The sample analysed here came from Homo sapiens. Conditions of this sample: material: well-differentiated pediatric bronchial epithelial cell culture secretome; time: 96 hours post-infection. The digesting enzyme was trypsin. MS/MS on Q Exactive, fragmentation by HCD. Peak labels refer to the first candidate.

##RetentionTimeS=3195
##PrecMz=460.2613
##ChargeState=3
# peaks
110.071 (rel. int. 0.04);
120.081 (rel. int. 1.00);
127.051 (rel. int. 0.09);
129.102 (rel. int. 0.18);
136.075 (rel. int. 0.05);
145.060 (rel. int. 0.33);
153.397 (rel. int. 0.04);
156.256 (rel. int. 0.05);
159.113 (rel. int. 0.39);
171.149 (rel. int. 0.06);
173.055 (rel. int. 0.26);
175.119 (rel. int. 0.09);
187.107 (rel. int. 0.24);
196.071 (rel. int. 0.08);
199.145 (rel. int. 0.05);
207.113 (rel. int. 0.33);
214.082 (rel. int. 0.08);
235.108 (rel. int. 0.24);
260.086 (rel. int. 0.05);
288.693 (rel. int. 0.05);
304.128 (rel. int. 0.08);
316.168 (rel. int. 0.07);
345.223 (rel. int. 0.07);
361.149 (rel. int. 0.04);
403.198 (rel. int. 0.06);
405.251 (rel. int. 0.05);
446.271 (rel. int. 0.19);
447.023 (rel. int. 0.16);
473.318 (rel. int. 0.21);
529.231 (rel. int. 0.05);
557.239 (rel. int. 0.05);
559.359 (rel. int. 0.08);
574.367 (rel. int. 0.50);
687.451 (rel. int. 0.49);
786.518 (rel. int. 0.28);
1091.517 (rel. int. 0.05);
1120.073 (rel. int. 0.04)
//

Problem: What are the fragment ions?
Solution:
473.318 → y4
574.367 → y5
687.451 → y6
786.518 → y7
173.055 → b2
260.086 → b3
129.102 → y1-H2O
145.060 → a2
159.113 → int. SV-CO
171.149 → int. VV-CO
187.107 → int. SV
199.145 → int. VV
207.113 → int. SF-CO
235.108 → int. SF
120.081 → imm. F

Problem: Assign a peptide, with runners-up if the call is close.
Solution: DGSFSVVITGLRK (confidence 0.99)

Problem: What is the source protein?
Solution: Polymeric immunoglobulin receptor (PIGR, P01833), residues 305 to 317.

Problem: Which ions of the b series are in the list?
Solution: b2 and b3.

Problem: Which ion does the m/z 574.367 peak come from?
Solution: m/z 574.367 is identified as y5, representing the last 5 residues (TGLRK), charge 1+.